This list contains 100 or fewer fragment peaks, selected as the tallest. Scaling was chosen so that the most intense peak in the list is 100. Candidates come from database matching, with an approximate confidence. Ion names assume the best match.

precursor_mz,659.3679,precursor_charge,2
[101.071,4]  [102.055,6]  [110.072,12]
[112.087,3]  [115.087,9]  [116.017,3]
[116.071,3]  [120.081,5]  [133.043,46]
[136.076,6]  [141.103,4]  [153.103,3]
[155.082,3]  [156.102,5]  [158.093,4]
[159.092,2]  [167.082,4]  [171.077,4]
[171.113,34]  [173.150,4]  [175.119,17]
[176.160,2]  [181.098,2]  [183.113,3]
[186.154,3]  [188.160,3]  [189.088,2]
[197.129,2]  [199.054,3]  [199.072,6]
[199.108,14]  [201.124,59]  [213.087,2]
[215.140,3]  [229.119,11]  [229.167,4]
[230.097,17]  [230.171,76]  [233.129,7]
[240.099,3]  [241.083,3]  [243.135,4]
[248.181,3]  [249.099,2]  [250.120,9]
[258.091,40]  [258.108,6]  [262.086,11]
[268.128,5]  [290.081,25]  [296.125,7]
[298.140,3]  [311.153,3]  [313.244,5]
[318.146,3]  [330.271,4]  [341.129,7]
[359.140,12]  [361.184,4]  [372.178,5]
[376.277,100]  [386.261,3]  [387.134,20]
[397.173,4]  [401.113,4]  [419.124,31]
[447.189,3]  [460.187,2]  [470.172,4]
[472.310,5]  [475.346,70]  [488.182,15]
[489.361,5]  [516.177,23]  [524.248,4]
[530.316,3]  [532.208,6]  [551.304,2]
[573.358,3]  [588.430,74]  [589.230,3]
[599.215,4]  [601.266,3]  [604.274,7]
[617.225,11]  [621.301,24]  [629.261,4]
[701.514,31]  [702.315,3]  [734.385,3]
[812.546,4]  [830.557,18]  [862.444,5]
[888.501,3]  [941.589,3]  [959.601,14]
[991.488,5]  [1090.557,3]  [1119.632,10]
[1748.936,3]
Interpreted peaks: y_1 +K(tmt) (376.277), y_2 +V (475.346), y_3 +L (588.430), y_4 +I (701.514), y_5 +E (830.557), y_6 +E (959.601), y_7 +C(cam) (1119.632), b_2 +TP (199.108), b_3 +C(cam) (359.140), b_4 +E (488.182), b_5 +E (617.225), y_5-H2O (812.546), y_6-H2O (941.589), b_2-H2O (181.098), b_3-H2O (341.129), b_4-H2O (470.172), b_5-H2O (599.215), a_2 (171.113), a_4 (460.187), a_5 (589.230), internal-EEI (372.178), internal-PC(cam)E (387.134), internal-C(cam)EE-H2O (401.113), internal-C(cam)EE (419.124), internal-PC(cam)EE (516.177), internal-C(cam)EEI (532.208), internal-PC(cam)EEI (629.261), immonium E (102.055), immonium C(cam) (133.043), intact tag (230.171)
Potential peptides: {"TPC(cam)EEILVK(tmt)": 0.99}
Modified residues: carbamidomethylation on C3 and a TMT 6/10/11-plex tag on K9; Formula: C55[13C]4H101N12[15N]O18S; Precursor mass error: -0.0 ppm; Intensity explained: 59%; Bond coverage: 7 of 8; Protein match: Filamin-A (FLNA, P21333); Organism: Homo sapiens; Precursor neutral mass: 1316.721 Da

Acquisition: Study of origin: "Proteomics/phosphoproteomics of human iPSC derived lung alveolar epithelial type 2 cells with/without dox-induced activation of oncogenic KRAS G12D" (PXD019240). Biological source: Homo sapiens. Peptides were produced with trypsin as the protease. MS used: Q Exactive HF-X. Processing: isotope clusters collapsed and converted to charge 1; other peaks left as measured.